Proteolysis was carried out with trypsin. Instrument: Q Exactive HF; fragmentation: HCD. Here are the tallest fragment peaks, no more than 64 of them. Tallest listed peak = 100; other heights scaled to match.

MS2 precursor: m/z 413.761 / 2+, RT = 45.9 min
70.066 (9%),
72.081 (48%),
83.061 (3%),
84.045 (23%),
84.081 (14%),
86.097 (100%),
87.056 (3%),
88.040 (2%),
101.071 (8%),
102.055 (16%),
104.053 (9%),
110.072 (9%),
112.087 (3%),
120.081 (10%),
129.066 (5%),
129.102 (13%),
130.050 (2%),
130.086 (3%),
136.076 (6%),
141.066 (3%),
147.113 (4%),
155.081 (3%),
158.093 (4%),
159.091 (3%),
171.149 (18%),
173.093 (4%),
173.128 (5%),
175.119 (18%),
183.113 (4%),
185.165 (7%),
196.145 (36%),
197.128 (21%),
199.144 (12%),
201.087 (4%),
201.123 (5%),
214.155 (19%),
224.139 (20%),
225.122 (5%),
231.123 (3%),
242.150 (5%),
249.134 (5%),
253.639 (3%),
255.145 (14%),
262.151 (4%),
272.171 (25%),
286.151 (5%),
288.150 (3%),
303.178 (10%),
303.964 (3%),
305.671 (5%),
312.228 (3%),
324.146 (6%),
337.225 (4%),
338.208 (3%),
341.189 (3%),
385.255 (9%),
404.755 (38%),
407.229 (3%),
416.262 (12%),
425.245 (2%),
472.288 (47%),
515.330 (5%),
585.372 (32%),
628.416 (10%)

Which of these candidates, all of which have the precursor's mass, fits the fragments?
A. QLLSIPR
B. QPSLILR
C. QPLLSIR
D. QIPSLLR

Choice A (QLLSIPR).

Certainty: secure
Matched peaks: {"y1": 175.119, "y2": 272.171, "y3": 385.255, "y4": 472.288, "y5": 585.372, "b2": 242.150, "y1-NH3": 158.093, "y2-NH3": 255.145, "b2-H2O": 224.139, "b2-NH3": 225.122, "b3-H2O": 337.225, "b3-NH3": 338.208, "a1": 101.071, "a2": 214.155, "p-H2O^2": 404.755, "internal-LS-CO": 173.128, "internal-LS-H2O": 183.113, "internal-LS": 201.123, "imm(P)": 70.066, "imm(Q-NH3)": 84.045, "imm(L/I)": 86.097, "imm(R-NH3)": 112.087}